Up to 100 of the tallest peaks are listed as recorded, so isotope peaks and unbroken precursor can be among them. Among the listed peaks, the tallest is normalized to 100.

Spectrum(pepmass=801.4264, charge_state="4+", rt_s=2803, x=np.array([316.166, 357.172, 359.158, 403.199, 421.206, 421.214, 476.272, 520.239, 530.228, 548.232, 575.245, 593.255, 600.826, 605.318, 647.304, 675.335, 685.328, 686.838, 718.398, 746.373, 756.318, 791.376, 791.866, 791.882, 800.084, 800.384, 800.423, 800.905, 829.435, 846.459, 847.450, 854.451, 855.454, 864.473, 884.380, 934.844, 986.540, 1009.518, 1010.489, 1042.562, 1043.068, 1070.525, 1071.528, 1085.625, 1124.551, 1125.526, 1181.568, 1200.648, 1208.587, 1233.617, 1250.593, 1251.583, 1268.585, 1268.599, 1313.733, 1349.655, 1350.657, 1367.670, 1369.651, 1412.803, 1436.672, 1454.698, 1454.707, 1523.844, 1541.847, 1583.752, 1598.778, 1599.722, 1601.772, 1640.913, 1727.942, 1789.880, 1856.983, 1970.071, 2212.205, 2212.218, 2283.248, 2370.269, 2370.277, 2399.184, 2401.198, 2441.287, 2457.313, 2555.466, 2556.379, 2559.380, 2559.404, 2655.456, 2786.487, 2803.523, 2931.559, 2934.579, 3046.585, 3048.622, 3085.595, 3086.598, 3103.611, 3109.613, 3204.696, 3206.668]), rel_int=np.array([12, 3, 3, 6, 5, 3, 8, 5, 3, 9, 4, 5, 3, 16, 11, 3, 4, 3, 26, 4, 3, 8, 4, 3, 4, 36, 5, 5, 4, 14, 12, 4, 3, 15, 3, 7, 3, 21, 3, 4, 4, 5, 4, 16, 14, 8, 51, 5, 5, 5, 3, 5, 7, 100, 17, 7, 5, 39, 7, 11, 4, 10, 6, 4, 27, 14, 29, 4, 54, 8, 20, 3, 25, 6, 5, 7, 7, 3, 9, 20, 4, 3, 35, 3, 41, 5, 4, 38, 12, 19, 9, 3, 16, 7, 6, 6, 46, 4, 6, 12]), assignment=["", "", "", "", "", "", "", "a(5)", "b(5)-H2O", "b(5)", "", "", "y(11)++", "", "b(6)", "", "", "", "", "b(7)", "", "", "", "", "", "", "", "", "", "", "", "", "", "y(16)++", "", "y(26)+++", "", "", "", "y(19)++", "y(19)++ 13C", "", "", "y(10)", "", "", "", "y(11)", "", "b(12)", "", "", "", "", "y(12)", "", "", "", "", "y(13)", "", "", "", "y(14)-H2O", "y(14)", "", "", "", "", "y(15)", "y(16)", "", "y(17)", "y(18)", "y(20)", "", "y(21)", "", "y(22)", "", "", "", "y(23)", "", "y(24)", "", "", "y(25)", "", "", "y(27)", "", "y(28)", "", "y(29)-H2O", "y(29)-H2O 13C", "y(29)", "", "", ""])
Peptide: VGDEFVVSSAKNIESVEVIDGSGRVVNQIR
Confidence: 99%
Alternative assignments: -
PTMs: none
Error: +4.2 ppm
Share of listed intensity explained: 37%
Cleavages seen: 20 of 29
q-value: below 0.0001
Protein match: T9SS C-terminal target domain-containing protein (D1632_04965, A0A3M7LFJ5)
Protein's organism: Chryseobacterium nematophagum
Observed mass: 3201.676 Da
Residues whose order the peaks leave open: G21-R30

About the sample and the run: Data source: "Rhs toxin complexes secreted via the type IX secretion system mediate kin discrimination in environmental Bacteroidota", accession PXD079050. Material from Chryseobacterium nematophagum was analysed. Recorded for this sample: material: culture supernatant (secreted proteins); genotype: wild type; time: overnight culture; extract: TCA precipitation. The protein sample was treated with trypsin for digestion. Note that the instrument was timsTOF HT.